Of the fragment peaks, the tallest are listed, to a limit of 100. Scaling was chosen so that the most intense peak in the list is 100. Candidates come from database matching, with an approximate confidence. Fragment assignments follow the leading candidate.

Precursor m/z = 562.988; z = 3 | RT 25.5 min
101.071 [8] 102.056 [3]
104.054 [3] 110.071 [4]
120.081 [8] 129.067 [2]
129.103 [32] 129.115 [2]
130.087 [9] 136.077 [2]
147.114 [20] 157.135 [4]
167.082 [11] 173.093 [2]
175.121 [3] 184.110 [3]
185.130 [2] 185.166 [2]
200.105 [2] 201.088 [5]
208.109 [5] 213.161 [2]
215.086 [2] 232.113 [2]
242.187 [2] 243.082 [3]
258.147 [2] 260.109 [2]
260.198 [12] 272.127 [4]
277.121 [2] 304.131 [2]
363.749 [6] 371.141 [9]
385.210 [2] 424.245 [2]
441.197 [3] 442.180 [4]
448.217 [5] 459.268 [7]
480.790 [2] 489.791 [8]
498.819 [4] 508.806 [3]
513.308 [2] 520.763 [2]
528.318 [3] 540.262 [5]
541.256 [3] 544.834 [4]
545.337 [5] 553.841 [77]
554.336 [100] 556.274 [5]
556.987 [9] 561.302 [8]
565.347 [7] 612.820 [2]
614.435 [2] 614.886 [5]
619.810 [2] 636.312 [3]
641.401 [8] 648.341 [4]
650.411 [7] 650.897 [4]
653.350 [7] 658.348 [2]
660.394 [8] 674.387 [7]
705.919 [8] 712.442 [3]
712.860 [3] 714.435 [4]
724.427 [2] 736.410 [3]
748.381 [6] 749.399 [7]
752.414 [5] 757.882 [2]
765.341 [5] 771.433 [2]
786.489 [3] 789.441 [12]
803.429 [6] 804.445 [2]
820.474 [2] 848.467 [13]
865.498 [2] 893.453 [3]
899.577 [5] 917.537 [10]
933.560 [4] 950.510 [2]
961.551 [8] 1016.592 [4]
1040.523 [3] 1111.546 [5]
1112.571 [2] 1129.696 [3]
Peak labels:
* 147.114 = y1
* 260.198 = y2
* 660.394 = y6
* 789.441 = y7
* 917.537 = y8
* 459.268 = y8^2+
* 1016.592 = y9
* 508.806 = y9^2+
* 1129.696 = y10
* 565.347 = y10^2+
* 614.886 = y11^2+
* 650.411 = y12^2+
* 714.435 = y13^2+
* 260.109 = b2
* 129.103 = y1-H2O
* 130.087 = y1-NH3
* 242.187 = y2-H2O
* 771.433 = y7-H2O
* 641.401 = y12-H2O^2+
* 705.919 = y13-NH3^2+
* 243.082 = b2-NH3
* 371.141 = b3-NH3
* 441.197 = b4-H2O
* 442.180 = b4-NH3
* 540.262 = b5-H2O
* 541.256 = b5-NH3
* 653.350 = b6-H2O
* 752.414 = b7-H2O
* 101.071 = a1
* 232.113 = a2
* 556.987 = precursor-H2O^3+
* 102.056 = E immonium
* 104.054 = M immonium
Possible peptides: {"QMQAVLVKEGLTEIK": "99%"}
Modifications: none; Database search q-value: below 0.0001; Protein match: Protein GrpE (grpE, A0A8S0VVF0); Protein positions: 195-209; Observed mass: 1685.942 Da; Residues whose order the peaks leave open: Q1-M2, G10-E13
Likely co-fragmented peptide: SSFELLSEGR (2+, m/z 562.79): y1 175.121, y4 448.217, y5 561.302, y6 674.387, y7 803.429

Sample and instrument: Sampled organism(s): Acididesulfobacillus acetoxydans. Sample conditions: strain: DSM 29876; material: cells; medium: anoxic basal medium with glycerol and yeast extract; time: mid-exponential phase; treatment: nitrate as electron acceptor (20 mM nitrate). The peptides result from digestion with trypsin. Instrument = Orbitrap Exploris 480; fragmentation = HCD.